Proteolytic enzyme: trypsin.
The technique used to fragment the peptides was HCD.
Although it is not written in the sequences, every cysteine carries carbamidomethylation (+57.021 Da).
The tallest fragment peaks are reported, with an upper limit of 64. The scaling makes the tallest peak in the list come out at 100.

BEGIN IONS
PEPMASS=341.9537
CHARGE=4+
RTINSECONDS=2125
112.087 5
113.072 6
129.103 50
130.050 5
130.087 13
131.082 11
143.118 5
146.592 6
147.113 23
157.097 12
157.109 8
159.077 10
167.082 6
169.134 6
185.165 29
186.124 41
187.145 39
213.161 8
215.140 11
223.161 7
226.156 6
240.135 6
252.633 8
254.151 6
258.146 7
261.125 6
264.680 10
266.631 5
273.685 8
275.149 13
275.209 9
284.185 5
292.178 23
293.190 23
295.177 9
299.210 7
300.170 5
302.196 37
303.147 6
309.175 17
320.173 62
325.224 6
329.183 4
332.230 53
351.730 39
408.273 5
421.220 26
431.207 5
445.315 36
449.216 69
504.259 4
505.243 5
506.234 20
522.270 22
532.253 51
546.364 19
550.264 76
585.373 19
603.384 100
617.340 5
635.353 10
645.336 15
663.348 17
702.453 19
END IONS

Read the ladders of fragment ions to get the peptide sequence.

The precursor is at m/z 341.9537, its charge is 4+, and its neutral mass is 1363.786 Da.

We read the y series from the C-terminus, starting from water plus a proton (19.018):
y1 147.113: +128.095 = K
y2 275.209: +128.096 = K
y3 332.230: +57.021 = G
y4 445.315: +113.085 = L/I
y5 546.364: +101.049 = T
y6 603.384: +57.020 = G
y7 702.453: +99.069 = V
Gap between the last y ion and the whole peptide (MH+): 662.34 = an unassigned stretch

The b ladder begins at 1.007 (a proton) and is read from the N-terminus:
b2 320.173: +319.166 = maybe R + Y; order not shown
b3 449.216: +129.043 = E
b4 550.264: +101.048 = T
b5 663.348: +113.084 = L/I

Partial sequence: [319.166]ETLVGTLGKK. Leu and Ile weigh the same, so both are written L.

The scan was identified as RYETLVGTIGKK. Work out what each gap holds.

The gap of 319.166 is RY, calculated 319.164.
Whole peptide: calculated 1363.782 Da, measured 1363.786.

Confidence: 0.99
Fragment annotation:
| m/z | ion |
|---|---|
| 603.38 | y(6) |
| 550.26 | b(4) |
| 449.22 | b(3) |
| 320.17 | b(2) |
| 332.23 | y(3) |
| 532.25 | b(4)-H2O |
| 129.10 | y(1)-H2O |
| 186.12 | int. GK |
| 187.15 | int. TL-CO |
| 351.73 | y(7)^2 |
| 302.20 | y(6)^2 |
| 445.32 | y(4) |
| 185.17 | int. LV-CO |
| 421.22 | a(3) |
| 292.18 | a(2) |
| 147.11 | y(1) |
| 293.19 | y(6)-H2O^2 |
| 522.27 | a(4) |
| 585.37 | y(6)-H2O |
| 546.36 | y(5) |
| 702.45 | y(7) |
| 663.35 | b(5) |
| 645.34 | b(5)-H2O |
| 130.09 | y(1)-NH3 |
| 157.10 | int. VG |
| 131.08 | int. GT-CO |
| 215.14 | int. TL |
| 635.35 | a(5) |
| 159.08 | int. GT |
| 264.68 | y(5)-H2O^2 |
| 275.21 | y(2) |
| 273.69 | y(5)^2 |
| 213.16 | int. LV |
| 299.21 | int. IGK |
| 258.15 | int. VGT |
| 223.16 | y(4)^2 |
| 240.14 | int. VGT-H2O |
| 303.15 | b(2)-NH3 |
| 431.21 | b(3)-H2O |
| 408.27 | y(8)^2 |
| 266.63 | b(4)-H2O^2 |
| 112.09 | immonium R-NH3 |
| 329.18 | int. GTIG |